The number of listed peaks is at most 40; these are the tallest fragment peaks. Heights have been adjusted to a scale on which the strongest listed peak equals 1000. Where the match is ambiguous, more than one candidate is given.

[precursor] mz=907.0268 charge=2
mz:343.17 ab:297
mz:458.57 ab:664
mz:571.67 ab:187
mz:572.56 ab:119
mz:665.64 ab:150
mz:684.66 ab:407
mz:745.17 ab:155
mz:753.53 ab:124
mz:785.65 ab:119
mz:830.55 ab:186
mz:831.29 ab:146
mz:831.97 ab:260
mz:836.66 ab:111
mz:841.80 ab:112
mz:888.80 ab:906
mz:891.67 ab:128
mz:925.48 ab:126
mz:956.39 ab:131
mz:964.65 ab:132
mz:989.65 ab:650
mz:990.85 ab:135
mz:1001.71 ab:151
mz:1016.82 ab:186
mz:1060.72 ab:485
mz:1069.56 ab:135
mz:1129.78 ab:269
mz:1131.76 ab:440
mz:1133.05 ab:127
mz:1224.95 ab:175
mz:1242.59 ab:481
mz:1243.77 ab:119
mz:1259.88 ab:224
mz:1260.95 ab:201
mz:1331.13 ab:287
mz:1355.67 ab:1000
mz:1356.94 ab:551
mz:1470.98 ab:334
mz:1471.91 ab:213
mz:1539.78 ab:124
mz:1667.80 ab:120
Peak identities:
m/z 343.17: y3
m/z 458.57: y4
m/z 571.67: y5
m/z 684.66: y6
m/z 888.80: y8
m/z 989.65: y9
m/z 1060.72: y10
m/z 1131.76: y11
m/z 1259.88: y12
m/z 1331.13: y13
m/z 753.53: b7
m/z 925.48: b9
m/z 1129.78: b11
m/z 1355.67: b13
m/z 1470.98: b14
m/z 841.80: y16-H2O++
m/z 665.64: b6-NH3
m/z 964.65: b10-H2O
m/z 1224.95: b12-H2O
m/z 990.85: y9 M+1
m/z 1260.95: y12 M+1
m/z 1471.91: b14 M+1
Proposed sequence: LLLE[Methyl]AQAATGFLLDPVK (0.85)
Modified residues: methylation on E4
Theoretical neutral mass: 1812.0397 Da
Precursor mass error: -0.4 ppm
Backbone bonds with an ion: 10 of 16
From protein: Plectin (PLEC, Q15149)
Neutral mass: 1812.039 Da

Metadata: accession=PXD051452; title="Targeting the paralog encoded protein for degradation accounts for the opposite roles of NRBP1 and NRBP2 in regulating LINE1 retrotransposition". Sampled organism(s): Homo sapiens. Sample details: strain: MCF-7; material: cells; extract: immunoprecipitate, in-gel trypsin digest. Protease: trypsin. MS2 resolution: low (0.5 m/z tolerance).